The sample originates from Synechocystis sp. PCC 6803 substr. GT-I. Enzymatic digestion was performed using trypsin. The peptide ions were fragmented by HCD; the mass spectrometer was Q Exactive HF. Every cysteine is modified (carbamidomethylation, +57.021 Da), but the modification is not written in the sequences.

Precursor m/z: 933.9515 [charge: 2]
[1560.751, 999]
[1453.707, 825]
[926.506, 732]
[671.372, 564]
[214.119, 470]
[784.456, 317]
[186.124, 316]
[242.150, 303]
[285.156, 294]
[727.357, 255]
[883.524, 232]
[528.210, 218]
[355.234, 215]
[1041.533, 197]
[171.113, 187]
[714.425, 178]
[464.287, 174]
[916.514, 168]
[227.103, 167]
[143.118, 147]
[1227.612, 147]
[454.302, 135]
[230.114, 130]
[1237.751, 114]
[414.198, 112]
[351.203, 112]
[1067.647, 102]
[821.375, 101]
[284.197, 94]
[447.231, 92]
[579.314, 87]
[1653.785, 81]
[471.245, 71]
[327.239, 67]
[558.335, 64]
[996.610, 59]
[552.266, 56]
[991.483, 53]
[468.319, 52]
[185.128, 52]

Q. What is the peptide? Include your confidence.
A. NVAEPEWDPDGVLQAAR, high, 99%

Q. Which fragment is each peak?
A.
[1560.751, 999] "unknown"
[1453.707, 825] "y13"
[926.506, 732] "y9"
[671.372, 564] "unknown"
[214.119, 470] "b2"
[784.456, 317] "unknown"
[186.124, 316] "a2"
[242.150, 303] "internal-LQ"
[285.156, 294] "b3"
[727.357, 255] "y13++"
[883.524, 232] "unknown"
[528.210, 218] "internal-PEWD"
[355.234, 215] "unknown"
[1041.533, 197] "y10"
[171.113, 187] "internal-VA"
[714.425, 178] "y7"
[464.287, 174] "unknown"
[916.514, 168] "unknown"
[227.103, 167] "internal-EP"
[143.118, 147] "internal-VA-CO"
[1227.612, 147] "y11"
[454.302, 135] "unknown"
[230.114, 130] "unknown"
[1237.751, 114] "unknown"
[414.198, 112] "b4"
[351.203, 112] "unknown"
[1067.647, 102] "unknown"
[821.375, 101] "unknown"
[284.197, 94] "unknown"
[447.231, 92] "unknown"
[579.314, 87] "unknown"
[1653.785, 81] "y15"
[471.245, 71] "unknown"
[327.239, 67] "unknown"
[558.335, 64] "y5"
[996.610, 59] "unknown"
[552.266, 56] "unknown"
[991.483, 53] "unknown"
[468.319, 52] "unknown"
[185.128, 52] "unknown"

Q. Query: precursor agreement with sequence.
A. Since the calculated m/z is 933.9527, the error works out to -1.3 ppm.

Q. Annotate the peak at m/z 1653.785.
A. m/z 1653.785 = y15; the last 15 residues (AEPEWDPDGVLQAAR), charge 1+.